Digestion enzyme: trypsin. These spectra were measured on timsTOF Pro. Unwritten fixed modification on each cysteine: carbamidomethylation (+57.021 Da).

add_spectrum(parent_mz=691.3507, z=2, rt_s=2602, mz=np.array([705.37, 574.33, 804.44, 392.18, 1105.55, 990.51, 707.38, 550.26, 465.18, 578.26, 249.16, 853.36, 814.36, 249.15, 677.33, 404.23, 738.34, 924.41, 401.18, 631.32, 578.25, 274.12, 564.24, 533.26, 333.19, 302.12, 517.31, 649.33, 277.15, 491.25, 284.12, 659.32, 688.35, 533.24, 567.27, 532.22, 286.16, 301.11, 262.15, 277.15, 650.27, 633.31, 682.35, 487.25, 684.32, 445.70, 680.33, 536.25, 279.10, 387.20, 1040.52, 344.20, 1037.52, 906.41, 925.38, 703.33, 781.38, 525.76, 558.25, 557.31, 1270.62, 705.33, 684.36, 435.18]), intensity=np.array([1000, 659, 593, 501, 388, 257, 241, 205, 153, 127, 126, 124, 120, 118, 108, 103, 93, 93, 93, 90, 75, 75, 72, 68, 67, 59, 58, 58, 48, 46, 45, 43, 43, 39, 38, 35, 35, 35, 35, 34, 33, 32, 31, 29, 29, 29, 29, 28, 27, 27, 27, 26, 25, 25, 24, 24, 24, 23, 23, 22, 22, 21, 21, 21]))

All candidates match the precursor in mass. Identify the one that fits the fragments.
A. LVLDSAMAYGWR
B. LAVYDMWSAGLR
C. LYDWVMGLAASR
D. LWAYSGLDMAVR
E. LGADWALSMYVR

(C)

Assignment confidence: 0.99
Peak identities: 262.15 [y2], 333.19 [y3], 404.23 [y4], 517.31 [y5], 574.33 [y6], 705.37 [y7], 804.44 [y8], 990.51 [y9], 1105.55 [y10], 277.15 [b2], 392.18 [b3], 578.26 [b4], 677.33 [b5], 387.20 [y4-NH3], 557.31 [y6-NH3], 688.35 [y7-NH3], 487.25 [y9-NH3++], 659.32 [b5-H2O], 249.16 [a2], 550.26 [a4], 649.33 [a5], 682.35 [precursor-H2O++], 279.10 [int. YD], 286.16 [int. WV], 401.18 [int. DWV], 465.18 [int. YDW], 532.22 [int. DWVM], 564.24 [int. YDWV]